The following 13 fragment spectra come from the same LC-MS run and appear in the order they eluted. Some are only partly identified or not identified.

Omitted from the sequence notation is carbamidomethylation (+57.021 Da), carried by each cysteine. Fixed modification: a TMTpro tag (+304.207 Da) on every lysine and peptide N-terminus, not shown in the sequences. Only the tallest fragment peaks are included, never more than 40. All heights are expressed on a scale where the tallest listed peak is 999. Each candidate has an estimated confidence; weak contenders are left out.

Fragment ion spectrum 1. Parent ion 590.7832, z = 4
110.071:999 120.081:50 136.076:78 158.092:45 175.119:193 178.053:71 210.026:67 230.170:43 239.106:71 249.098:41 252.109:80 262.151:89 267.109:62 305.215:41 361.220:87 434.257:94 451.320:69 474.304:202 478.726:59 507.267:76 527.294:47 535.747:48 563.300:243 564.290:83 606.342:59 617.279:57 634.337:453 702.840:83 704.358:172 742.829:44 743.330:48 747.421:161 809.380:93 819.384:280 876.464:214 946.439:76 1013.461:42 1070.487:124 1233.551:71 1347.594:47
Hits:
1. EEAIEHNYGGHDDDLSVR	0.99
Error: +1.5 ppm
Bonds covered: 15 of 17
Protein: Ubiquitin carboxyl-terminal hydrolase 7 (Usp7, Q6A4J8)
Position in protein: 492-509
Measured neutral mass: 2359.104 Da
Order not shown by the fragments: S16-V17
Peaks accounted for: 175.119 (y1) | 361.220 (y3) | 474.304 (y4) | 704.358 (y6) | 819.384 (y7) | 478.726 (y8 2+) | 1013.461 (y9) | 1070.487 (y10) | 535.747 (y10 2+) | 1233.551 (y11) | 617.279 (y11 2+) | 1347.594 (y12) | 742.829 (y13 2+) | 434.257 (b1) | 563.300 (b2) | 634.337 (b3) | 747.421 (b4) | 876.464 (b5) | 507.267 (b6 2+) | 564.290 (b7 2+) | 702.840 (b10 2+) | 158.092 (y1-NH3) | 606.342 (a3) | 249.098 (int. EH-H2O) | 252.109 (int. HN) | 267.109 (int. EH) | 110.071 (Imm-H) | 136.076 (Imm-Y) | 305.215 (tag ion) | 743.330 (y13 2+ M+1)

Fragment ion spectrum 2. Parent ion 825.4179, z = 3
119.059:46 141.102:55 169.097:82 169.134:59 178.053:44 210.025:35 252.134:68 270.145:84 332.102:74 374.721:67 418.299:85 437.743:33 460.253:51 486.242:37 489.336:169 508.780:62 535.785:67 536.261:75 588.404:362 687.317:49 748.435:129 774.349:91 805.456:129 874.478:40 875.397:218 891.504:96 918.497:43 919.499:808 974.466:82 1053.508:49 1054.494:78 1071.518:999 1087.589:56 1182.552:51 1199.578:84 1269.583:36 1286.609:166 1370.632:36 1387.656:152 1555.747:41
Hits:
1. LAVCGNPATSQPVTSSNHSSR	0.99
Error: +0.6 ppm
Bonds covered: 15 of 20
Protein: E3 ubiquitin-protein ligase NEDD4 (Nedd4, P46935)
Position in protein: 362-382
Measured neutral mass: 2473.232 Da
Order not shown by the fragments: P7-A8, S16-N17, H18-R21
Peaks accounted for: 486.242 (y4) | 687.317 (y6) | 774.349 (y7) | 875.397 (y8) | 974.466 (y9) | 1071.518 (y10) | 536.261 (y10 2+) | 1199.578 (y11) | 1286.609 (y12) | 1387.656 (y13) | 1555.747 (y15) | 418.299 (b1) | 489.336 (b2) | 588.404 (b3) | 748.435 (b4) | 805.456 (b5) | 919.499 (b6) | 1087.589 (b8) | 1053.508 (y10-H2O) | 1054.494 (y10-NH3) | 1182.552 (y11-NH3) | 1269.583 (y12-NH3) | 1370.632 (y13-NH3) | 891.504 (a6) | 141.102 (int. PA-CO) | 169.097 (int. PA) | 252.134 (int. PAT-H2O) | 270.145 (int. PAT) | 332.102 (int. CGN)

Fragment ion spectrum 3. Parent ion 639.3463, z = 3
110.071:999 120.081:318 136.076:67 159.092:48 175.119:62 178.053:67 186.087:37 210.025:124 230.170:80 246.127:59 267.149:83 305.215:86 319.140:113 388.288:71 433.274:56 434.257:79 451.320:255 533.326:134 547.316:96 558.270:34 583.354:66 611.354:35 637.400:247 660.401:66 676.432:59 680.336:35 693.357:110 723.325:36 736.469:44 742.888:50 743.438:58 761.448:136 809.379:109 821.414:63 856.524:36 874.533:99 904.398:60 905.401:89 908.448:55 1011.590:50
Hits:
1. EVCQSSGQVWK	0.99
Error: +2.7 ppm
Bonds covered: 8 of 10
Protein: F-box only protein 21 (Fbxo21, Q8VDH1)
Position in protein: 64-74
Measured neutral mass: 1915.017 Da
Order not shown by the fragments: S6-Q8
Peaks accounted for: 451.320 (y1) | 637.400 (y2) | 736.469 (y3) | 434.257 (b1) | 533.326 (b2) | 693.357 (b3) | 821.414 (b4) | 908.448 (b5) | 159.092 (Imm-W) | 305.215 (tag ion)

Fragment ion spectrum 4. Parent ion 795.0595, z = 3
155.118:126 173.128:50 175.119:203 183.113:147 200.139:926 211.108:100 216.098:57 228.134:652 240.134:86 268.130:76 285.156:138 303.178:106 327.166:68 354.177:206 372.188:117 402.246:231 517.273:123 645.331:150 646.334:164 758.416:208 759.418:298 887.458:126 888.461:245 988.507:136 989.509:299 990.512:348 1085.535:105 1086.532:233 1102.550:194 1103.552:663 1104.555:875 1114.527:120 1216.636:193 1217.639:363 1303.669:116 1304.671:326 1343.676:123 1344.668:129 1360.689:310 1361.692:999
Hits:
1. EFDELSPSAQRDACLNAR	0.60
Measured neutral mass: 2382.157 Da
Peaks accounted for: 175.119 (y1) | 1103.552 (y9) | 1085.535 (y9-H2O) | 1086.532 (y9-NH3) | 1104.555 (b7-H2O)

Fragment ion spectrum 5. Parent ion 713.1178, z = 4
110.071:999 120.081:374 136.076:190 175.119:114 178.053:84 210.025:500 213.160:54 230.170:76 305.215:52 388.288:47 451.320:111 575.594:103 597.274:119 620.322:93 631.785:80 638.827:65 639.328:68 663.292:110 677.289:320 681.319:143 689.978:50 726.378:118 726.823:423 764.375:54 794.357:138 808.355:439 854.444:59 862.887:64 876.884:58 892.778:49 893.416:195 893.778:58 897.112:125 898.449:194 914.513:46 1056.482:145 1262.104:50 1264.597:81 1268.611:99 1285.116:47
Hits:
1. NSLGVRDDDNMGECLKVYR	0.60
Measured neutral mass: 2848.442 Da
Peaks accounted for: 175.119 (y1) | 638.827 (b9 2+) | 893.416 (y12-H2O 2+) | 136.076 (Imm-Y) | 305.215 (tag ion) | 639.328 (b9 2+ M+1)

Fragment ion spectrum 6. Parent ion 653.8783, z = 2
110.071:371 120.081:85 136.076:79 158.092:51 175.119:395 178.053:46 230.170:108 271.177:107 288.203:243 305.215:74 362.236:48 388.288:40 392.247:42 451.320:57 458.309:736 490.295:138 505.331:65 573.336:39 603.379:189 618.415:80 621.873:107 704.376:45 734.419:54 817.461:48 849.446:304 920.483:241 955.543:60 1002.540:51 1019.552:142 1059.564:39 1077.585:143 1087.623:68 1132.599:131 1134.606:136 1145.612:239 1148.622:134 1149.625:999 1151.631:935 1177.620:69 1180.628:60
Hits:
1. GQIMDAVIR	0.99
Error: +1.6 ppm
Bonds covered: 8 of 8
Protein: Catechol O-methyltransferase (Comt, O88587)
Position in protein: 90-98
Measured neutral mass: 1305.742 Da
Order not shown by the fragments: none
Peaks accounted for: 175.119 (y1) | 288.203 (y2) | 458.309 (y4) | 573.336 (y5) | 704.376 (y6) | 817.461 (y7) | 362.236 (b1) | 490.295 (b2) | 603.379 (b3) | 734.419 (b4) | 849.446 (b5) | 920.483 (b6) | 1019.552 (b7) | 158.092 (y1-NH3) | 271.177 (y2-NH3) | 305.215 (tag ion)

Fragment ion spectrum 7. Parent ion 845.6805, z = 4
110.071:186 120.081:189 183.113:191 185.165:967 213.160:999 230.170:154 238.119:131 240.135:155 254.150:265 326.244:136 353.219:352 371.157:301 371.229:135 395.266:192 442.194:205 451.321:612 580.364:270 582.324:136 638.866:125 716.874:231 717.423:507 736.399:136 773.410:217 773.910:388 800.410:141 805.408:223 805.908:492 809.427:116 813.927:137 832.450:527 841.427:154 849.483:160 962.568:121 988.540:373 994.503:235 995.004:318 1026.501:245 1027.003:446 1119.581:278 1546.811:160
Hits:
1. AYHEQLSVAEITSSCFEPNSQM[Oxidation]VK	0.60
Measured neutral mass: 3378.693 Da
Peaks accounted for: 451.321 (y1) | 805.408 (b4) | 716.874 (b10 2+) | 773.410 (b11 2+) | 841.427 (prec-NH3 4+) | 110.071 (Imm-H) | 120.081 (Imm-F) | 773.910 (b11 2+ M+1)

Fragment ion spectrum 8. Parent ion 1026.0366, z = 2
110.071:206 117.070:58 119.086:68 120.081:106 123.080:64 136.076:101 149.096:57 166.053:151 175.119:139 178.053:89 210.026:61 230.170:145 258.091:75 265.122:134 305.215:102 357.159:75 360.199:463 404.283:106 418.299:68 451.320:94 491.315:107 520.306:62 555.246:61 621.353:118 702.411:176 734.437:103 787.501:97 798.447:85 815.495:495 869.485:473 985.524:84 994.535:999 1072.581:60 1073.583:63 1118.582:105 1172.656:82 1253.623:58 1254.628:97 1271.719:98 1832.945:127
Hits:
1. GSATLM[Oxidation]WDAPLLDGGAR	0.90
Error: +5.3 ppm
Bonds covered: 7 of 16
Protein: Titin (Ttn, A2ASS6)
Position in protein: 30252-30268
Measured neutral mass: 2050.059 Da
Order not shown by the fragments: G1-A3, M6-D8, P10-D13, G14-A16
Peaks accounted for: 175.119 (y1) | 360.199 (y4) | 798.447 (y8) | 869.485 (y9) | 520.306 (b3) | 621.353 (b4) | 734.437 (b5) | 1253.623 (b9) | 1118.582 (b8-CH4SO) | 305.215 (tag ion)

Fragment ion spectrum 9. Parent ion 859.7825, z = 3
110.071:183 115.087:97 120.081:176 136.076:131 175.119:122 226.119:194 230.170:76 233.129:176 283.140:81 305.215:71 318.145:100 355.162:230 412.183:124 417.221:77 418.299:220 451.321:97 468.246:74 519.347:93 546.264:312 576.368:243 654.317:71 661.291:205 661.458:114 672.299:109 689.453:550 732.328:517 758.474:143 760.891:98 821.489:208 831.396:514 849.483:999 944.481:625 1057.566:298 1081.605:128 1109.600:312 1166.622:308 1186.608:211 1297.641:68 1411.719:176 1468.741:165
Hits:
1. ITGLCPYGPQEILVADEQNR	0.99
Error: +1.1 ppm
Bonds covered: 16 of 19
Protein: E3 ubiquitin-protein ligase TRIM56 (Trim56, Q80VI1)
Position in protein: 489-508
Measured neutral mass: 2576.326 Da
Order not shown by the fragments: P6-Y7, P9-Q10, Q18-N19
Peaks accounted for: 175.119 (y1) | 417.221 (y3) | 546.264 (y4) | 661.291 (y5) | 732.328 (y6) | 831.396 (y7) | 944.481 (y8) | 1057.566 (y9) | 1186.608 (y10) | 1411.719 (y12) | 1468.741 (y13) | 418.299 (b1) | 519.347 (b2) | 576.368 (b3) | 689.453 (b4) | 849.483 (b5) | 1109.600 (b7) | 1166.622 (b8) | 1297.641 (y11-NH3) | 661.458 (a4) | 821.489 (a5) | 1081.605 (a7) | 226.119 (int. PQ) | 283.140 (int. GPQ) | 318.145 (int. PYG) | 355.162 (int. PQE) | 412.183 (int. GPQE) | 468.246 (int. PQEI) | 672.299 (int. PYGPQE) | 136.076 (Imm-Y) | 305.215 (tag ion)

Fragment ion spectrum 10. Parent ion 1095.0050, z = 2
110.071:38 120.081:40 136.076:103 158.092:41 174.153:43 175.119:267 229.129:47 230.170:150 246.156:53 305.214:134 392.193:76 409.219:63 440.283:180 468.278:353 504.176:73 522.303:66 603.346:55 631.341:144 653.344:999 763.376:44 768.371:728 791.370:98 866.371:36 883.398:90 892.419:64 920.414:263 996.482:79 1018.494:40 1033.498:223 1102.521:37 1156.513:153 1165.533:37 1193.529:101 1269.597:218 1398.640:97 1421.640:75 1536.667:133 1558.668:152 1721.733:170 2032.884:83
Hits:
1. YYCELCLDDMLYAR	0.99
Error: -0.4 ppm
Bonds covered: 13 of 13
Protein: Ras/Rap GTPase-activating protein SynGAP (Syngap1, F6SEU4)
Position in protein: 280-293
Measured neutral mass: 2187.995 Da
Order not shown by the fragments: none
Peaks accounted for: 175.119 (y1) | 246.156 (y2) | 409.219 (y3) | 522.303 (y4) | 653.344 (y5) | 768.371 (y6) | 883.398 (y7) | 996.482 (y8) | 1156.513 (y9) | 1269.597 (y10) | 1398.640 (y11) | 1558.668 (y12) | 1721.733 (y13) | 468.278 (b1) | 631.341 (b2) | 791.370 (b3) | 920.414 (b4) | 1033.498 (b5) | 1193.529 (b6) | 1421.640 (b8) | 1536.667 (b9) | 158.092 (y1-NH3) | 229.129 (y2-NH3) | 392.193 (y3-NH3) | 866.371 (y7-NH3) | 440.283 (a1) | 603.346 (a2) | 763.376 (a3) | 892.419 (a4) | 1165.533 (a6) | 504.176 (int. CLDD) | 136.076 (Imm-Y) | 305.214 (tag ion)

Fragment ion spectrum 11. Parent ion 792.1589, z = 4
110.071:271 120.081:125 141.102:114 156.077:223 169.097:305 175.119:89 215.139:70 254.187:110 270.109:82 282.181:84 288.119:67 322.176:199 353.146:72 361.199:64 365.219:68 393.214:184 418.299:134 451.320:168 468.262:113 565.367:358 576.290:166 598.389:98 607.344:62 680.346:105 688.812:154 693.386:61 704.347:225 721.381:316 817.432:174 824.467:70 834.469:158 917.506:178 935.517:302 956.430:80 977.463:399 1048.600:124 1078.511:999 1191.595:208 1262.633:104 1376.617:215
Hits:
1. IFPGDTILETGEVIPPMRDFPDQHH	0.90
Error: +4.4 ppm
Bonds covered: 7 of 24
Protein: NADH dehydrogenase [ubiquinone] 1 beta subcomplex subunit 6 (Ndufb6, Q3UIU2)
Position in protein: 104-128
Measured neutral mass: 3164.606 Da
Order not shown by the fragments: P3-D5, L8-I14, P15-H24
Peaks accounted for: 156.077 (y1) | 1376.617 (y11) | 688.812 (y11 2+) | 418.299 (b1) | 565.367 (b2) | 834.469 (b5) | 935.517 (b6) | 1048.600 (b7) | 917.506 (b6-H2O) | 270.109 (int. PGD) | 288.119 (int. ETG) | 110.071 (Imm-H) | 120.081 (Imm-F)

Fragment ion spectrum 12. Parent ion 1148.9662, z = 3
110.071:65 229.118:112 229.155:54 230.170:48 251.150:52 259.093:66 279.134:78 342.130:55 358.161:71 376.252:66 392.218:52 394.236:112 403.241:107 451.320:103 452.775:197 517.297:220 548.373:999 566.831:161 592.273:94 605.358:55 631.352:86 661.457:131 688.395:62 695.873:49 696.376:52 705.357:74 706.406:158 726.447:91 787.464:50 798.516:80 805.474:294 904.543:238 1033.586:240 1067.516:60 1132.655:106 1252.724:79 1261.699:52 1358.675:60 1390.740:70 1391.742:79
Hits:
1. AAGTTVVEVEEIVDIGSFAPEDIHIPK	0.99
Error: +2.4 ppm
Bonds covered: 14 of 26
Protein: Succinyl-CoA:3-ketoacid coenzyme A transferase 1, mitochondrial (Oxct1, Q9D0K2)
Position in protein: 237-263
Measured neutral mass: 3443.877 Da
Order not shown by the fragments: A2-T4, I12-A19, P20-I23
Peaks accounted for: 451.320 (y1) | 548.373 (y2) | 661.457 (y3) | 798.516 (y4) | 1252.724 (y8) | 376.252 (b1) | 605.358 (b4) | 706.406 (b5) | 805.474 (b6) | 904.543 (b7) | 1033.586 (b8) | 1132.655 (b9) | 1261.699 (b10) | 1390.740 (b11) | 688.395 (b5-H2O) | 787.464 (b6-H2O) | 229.118 (int. VE) | 251.150 (int. IH) | 259.093 (int. EE) | 342.130 (int. PED) | 358.161 (int. EVE) | 592.273 (int. PEDIH) | 705.357 (int. PEDIHI) | 110.071 (Imm-H) | 1391.742 (b11 M+1)

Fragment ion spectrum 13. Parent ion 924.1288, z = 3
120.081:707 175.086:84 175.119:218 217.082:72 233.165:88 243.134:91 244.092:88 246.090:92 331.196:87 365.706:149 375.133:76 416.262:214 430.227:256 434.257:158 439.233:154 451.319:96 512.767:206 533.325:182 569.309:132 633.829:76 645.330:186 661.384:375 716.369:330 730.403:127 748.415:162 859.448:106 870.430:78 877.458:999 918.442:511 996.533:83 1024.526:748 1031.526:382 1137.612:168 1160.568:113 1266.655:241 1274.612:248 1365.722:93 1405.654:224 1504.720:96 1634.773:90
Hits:
1. EVQSEFIEVMNEIW[Oxidation]ANDQIR	0.99
Error: +1.5 ppm
Bonds covered: 17 of 19
Protein: Trifunctional enzyme subunit alpha, mitochondrial (Hadha, Q8BMS1)
Position in protein: 67-86
Measured neutral mass: 2769.365 Da
Order not shown by the fragments: N16-D17, Q18-I19
Peaks accounted for: 175.119 (y1) | 416.262 (y3) | 645.330 (y5) | 716.369 (y6) | 918.442 (y7) | 1031.526 (y8) | 1160.568 (y9) | 1274.612 (y10) | 1405.654 (y11) | 1504.720 (y12) | 434.257 (b1) | 533.325 (b2) | 661.384 (b3) | 748.415 (b4) | 877.458 (b5) | 1024.526 (b6) | 1137.612 (b7) | 1266.655 (b8) | 1365.722 (b9) | 730.403 (b4-H2O) | 859.448 (b5-H2O) | 996.533 (a6) | 217.082 (int. SE) | 243.134 (int. IE) | 244.092 (int. NE) | 246.090 (int. MN) | 375.133 (int. MNE) | 120.081 (Imm-F)

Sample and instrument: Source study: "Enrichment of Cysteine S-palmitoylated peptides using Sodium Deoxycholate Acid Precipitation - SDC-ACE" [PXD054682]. Species in the dataset: Acyrthosiphon pisum and Mus musculus. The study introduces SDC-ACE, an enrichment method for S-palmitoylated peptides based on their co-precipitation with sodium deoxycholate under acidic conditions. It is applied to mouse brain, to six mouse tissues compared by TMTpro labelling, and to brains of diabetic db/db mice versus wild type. Experimental condition: material: tissue membrane protein fraction (pooled TMT mix of six tissues); tmt channels: kidney, heart, brain, liver, brown adipose tissue, white adipose tissue (2 replicates each), tissue mixture; extract: SDC-ACE enriched de-palmitoylated peptides; method: TMTpro labelling, high pH RP fractionation, Orbitrap Exploris 480, HCD; fraction: high pH fraction 05. Digestion was done with trypsin. The peptide ions were fragmented by HCD.